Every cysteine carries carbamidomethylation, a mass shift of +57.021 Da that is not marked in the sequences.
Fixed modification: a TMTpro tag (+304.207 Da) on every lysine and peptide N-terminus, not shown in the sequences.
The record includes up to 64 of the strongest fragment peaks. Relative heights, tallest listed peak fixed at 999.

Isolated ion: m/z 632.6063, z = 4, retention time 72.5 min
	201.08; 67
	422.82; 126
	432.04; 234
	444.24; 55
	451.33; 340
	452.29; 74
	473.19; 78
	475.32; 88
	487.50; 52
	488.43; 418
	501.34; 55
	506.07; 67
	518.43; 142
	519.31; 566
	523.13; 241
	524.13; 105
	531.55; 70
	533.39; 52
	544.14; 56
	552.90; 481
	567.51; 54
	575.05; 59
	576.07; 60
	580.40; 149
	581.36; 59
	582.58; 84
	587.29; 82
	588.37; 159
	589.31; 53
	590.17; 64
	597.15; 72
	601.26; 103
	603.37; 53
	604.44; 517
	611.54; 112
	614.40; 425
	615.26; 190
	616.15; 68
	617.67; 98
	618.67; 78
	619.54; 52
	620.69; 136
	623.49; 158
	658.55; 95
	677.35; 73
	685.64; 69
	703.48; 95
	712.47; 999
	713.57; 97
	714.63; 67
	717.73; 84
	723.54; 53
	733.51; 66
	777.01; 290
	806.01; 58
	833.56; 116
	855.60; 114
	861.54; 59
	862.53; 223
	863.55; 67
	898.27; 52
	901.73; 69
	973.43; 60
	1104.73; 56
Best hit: ITLTEIEPSVETTTQEK
Assignment confidence: 0.99
PTMs: only the fixed ones
Elemental formula: C98[13C]14H189N21[15N]4O39
Calculated mass: 2526.3926 Da
Error: +1.4 ppm
Cleavages seen: 9 of 16
Source protein: Reticulon-1 (RTN1, Q16799)
Location: 283-299
Taxon: Homo sapiens
Precursor neutral mass: 2526.396 Da
What each peak is: 712.47: y10++, 519.31: b2, 604.44: a3, 552.90: b7++, 614.40: b3-H2O, 488.43: b6++, 451.33: y1, 777.01: y11++, 432.04: b5++, 862.53: b5, 615.26: b3-H2O isotope, 580.40: y2, 620.69: y8++, 833.56: y12++, 611.54: y8-H2O++, 601.26: b8++, 703.48: y10-H2O++, 452.29: y1 isotope, 863.55: b5 isotope, 733.51: b4, 581.36: y2 isotope, 1104.73: b7, 501.34: b2-H2O, 898.27: y13++

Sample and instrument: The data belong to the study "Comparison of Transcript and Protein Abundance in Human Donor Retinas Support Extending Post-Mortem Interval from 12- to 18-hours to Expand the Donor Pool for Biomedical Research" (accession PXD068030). Species: Homo sapiens. Conditions of this sample: material: retina (macular punch inferior to fovea); mixed in multiplex: post-mortem interval 12 h and 18 h, 7 donors; fraction: high pH fraction 23% acetonitrile. Digestion enzyme: trypsin. Instrument used: Orbitrap Eclipse. Fragmentation used: CID. Low-resolution MS/MS; allow 0.5 m/z on fragment masses.